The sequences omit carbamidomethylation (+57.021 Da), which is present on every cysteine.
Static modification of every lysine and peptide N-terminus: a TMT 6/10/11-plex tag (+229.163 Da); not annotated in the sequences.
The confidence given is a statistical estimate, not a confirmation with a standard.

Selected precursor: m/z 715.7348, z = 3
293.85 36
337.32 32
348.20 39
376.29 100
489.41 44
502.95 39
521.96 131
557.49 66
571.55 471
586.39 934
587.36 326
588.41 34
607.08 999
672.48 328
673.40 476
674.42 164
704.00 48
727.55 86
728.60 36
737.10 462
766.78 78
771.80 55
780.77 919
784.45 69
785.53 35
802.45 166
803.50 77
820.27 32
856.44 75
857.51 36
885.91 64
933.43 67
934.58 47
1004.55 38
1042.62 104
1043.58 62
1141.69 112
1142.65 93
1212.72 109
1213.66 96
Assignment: DVLGLEGEVAMESPLK (prob. 99%)
Backbone bonds with an ion: 12 of 15
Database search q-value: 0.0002
From protein: Narbonolide/10-deoxymethynolide synthase PikA1 (PAPYR_8948, A0ABQ8U9J5)
Taxon: Paratrimastix pyriformis
Precursor neutral mass: 2144.183 Da
Assigned peaks:
293.85 y3^2
337.32 y4^2
376.29 y1
489.41 y2
502.95 y7^2
521.96 b8^2
557.49 b3
571.55 b9^2
586.39 y3
587.36 y3 13C
607.08 b10^2
672.48 b11^2
673.40 y4
674.42 y4 13C
727.55 b5
728.60 b5 13C
737.10 b12^2
766.78 y12^2
780.77 b13^2
784.45 y5-H2O
802.45 y5
803.50 y5 13C
856.44 b6
857.51 b6 13C
933.43 y6
934.58 y6 13C
1004.55 y7
1042.62 b8
1043.58 b8 13C
1141.69 b9
1142.65 b9 13C
1212.72 b10
1213.66 b10 13C

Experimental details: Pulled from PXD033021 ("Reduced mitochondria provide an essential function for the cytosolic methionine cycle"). Sample source (organism): Paratrimastix pyriformis. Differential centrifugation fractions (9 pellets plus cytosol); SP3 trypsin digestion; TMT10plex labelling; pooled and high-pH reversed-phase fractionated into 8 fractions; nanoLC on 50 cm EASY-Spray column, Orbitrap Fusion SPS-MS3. The sample: material: cells; tmt channels: differential centrifugation subcellular fractions (LOPIT). The digest was prepared with trypsin. Spectra were acquired by CID fragmentation; the instrument was Orbitrap Fusion. Low-resolution MS/MS; allow 0.5 m/z on fragment masses.